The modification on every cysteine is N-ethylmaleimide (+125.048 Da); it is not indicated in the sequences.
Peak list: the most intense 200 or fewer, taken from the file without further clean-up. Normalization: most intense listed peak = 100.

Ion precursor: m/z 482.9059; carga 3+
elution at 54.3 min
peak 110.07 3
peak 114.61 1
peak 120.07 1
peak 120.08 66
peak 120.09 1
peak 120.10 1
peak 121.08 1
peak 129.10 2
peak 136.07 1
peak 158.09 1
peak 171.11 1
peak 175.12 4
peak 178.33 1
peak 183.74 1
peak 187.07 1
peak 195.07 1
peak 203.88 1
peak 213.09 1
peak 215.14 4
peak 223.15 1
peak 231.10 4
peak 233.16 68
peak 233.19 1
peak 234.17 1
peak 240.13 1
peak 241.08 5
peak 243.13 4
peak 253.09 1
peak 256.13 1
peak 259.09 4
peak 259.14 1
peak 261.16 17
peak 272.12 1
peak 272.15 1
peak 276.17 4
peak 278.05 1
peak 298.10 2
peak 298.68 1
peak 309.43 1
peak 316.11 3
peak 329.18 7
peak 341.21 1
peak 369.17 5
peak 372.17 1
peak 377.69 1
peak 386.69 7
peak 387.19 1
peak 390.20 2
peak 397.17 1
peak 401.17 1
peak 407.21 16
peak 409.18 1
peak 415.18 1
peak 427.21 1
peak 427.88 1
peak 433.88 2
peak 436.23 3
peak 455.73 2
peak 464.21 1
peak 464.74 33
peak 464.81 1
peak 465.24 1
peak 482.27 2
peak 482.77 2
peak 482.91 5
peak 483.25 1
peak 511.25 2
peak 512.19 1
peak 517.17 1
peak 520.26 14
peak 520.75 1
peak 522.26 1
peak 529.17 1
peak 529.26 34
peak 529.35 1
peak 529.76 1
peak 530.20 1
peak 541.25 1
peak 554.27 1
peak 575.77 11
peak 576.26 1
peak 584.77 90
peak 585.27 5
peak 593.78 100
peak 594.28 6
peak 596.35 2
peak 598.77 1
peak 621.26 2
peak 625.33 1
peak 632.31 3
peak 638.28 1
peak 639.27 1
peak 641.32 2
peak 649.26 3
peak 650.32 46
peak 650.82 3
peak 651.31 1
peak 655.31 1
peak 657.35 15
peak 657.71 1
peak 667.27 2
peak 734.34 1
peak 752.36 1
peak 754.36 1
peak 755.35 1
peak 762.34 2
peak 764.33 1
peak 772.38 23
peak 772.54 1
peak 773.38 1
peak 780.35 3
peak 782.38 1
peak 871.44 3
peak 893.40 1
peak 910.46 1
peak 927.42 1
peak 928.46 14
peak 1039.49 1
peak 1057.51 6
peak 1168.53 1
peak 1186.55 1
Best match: FLEEGVDHIMTR (confident, 99%)
Modifications: none
Mass error: -1.0 ppm
Bond coverage: 11 of 11
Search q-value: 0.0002
Neutral mass: 1445.696 Da
Order not shown by the fragments: none
Marked peaks: 175.12 = y1, 276.17 = y2, 407.21 = y3, 657.35 = y5, 329.18 = y5^2, 772.38 = y6, 386.69 = y6^2, 871.44 = y7, 436.23 = y7^2, 928.46 = y8, 464.74 = y8^2, 1057.51 = y9, 529.26 = y9^2, 1186.55 = y10, 593.78 = y10^2, 650.32 = y11^2, 433.88 = y11^3, 261.16 = b2, 390.20 = b3, 927.42 = b8, 464.21 = b8^2, 520.75 = b9^2, 158.09 = y1-NH3, 259.14 = y2-NH3, 754.36 = y6-H2O, 755.35 = y6-NH3, 377.69 = y6-H2O^2, 910.46 = y8-H2O, 455.73 = y8-H2O^2, 1039.49 = y9-H2O, 1168.53 = y10-H2O, 584.77 = y10-H2O^2, 641.32 = y11-H2O^2, 233.16 = a2, 482.91 = p^3, 187.07 = internal EG, 215.14 = internal LE-CO, 231.10 = internal EE-CO, 241.08 = internal EE-H2O, 243.13 = internal LE, 253.09 = internal DH, 259.09 = internal EE, 272.12 = internal GVD, 298.10 = internal EEG-H2O, 316.11 = internal EEG, 372.17 = internal LEE, 401.17 = internal EGVD, 409.18 = internal GVDH, 415.18 = internal EEGV, 110.07 = H immonium, 120.08 = F immonium, 121.08 = F immonium+i, 234.17 = a2+i, 465.24 = y8^2+i, 529.76 = y9^2+i, 585.27 = y10-H2O^2+i, 594.28 = y10^2+i, 650.82 = y11^2+i, 773.38 = y6+i

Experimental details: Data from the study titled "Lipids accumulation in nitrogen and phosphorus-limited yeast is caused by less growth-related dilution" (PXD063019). Species listed for the study: Yarrowia lipolytica and Rhodotorula toruloides. Experimental condition: strain: IFO0880; material: cells; method: label-free data-dependent acquisition, Orbitrap Fusion Lumos. The peptides come from proteins digested with trypsin. Fragmented using HCD.